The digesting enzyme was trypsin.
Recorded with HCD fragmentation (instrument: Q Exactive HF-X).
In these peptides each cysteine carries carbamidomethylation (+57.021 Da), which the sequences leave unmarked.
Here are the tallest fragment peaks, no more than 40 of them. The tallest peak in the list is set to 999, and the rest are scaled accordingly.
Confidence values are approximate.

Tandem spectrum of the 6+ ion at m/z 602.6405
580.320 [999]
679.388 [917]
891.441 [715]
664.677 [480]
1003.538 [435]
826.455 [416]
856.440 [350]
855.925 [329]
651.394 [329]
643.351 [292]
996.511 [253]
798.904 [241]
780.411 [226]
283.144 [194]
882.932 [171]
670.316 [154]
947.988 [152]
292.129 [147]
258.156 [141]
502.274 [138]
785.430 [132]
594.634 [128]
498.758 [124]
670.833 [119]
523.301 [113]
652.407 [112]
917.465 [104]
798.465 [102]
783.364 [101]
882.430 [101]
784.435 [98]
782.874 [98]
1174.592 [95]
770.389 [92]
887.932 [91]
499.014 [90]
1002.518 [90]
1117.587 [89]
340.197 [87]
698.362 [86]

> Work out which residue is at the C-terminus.
Lysine (K).

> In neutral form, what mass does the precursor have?
3609.799 Da, i.e. (m/z − 1.00728) × 6.

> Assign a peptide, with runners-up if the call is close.
1. RTPPAGVFYQGWSATPIANGSLGHDIHHPRGDAK (99%)

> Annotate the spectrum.
b2 at 258.156, int YQ at 292.129, b7++ at 340.197, b5 at 523.301, b6 at 580.320, y17+++ at 594.634, y6 at 643.351, a7 at 651.394, y19+++ at 664.677, b7 at 679.388, y20+++ at 698.362, y14++ at 770.389, y7 at 780.411, a8 at 798.465, y15++ at 798.904, b8 at 826.455, y16++ at 855.925, y17-H2O++ at 882.430, y17-NH3++ at 882.932, y17++ at 891.441, y8 at 917.465, y18++ at 947.988, y19++ at 996.511, b10 at 1117.587, b11 at 1174.592

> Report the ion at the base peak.
The peak at m/z 580.320 is the ion b6, which here means the first 6 residues (RTPPAG), charge 1+.

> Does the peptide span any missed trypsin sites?
Missed after R1 and R30; count 2.

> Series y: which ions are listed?
y6, y7, y8, y14, y15, y16, y17, y18, y19 and y20.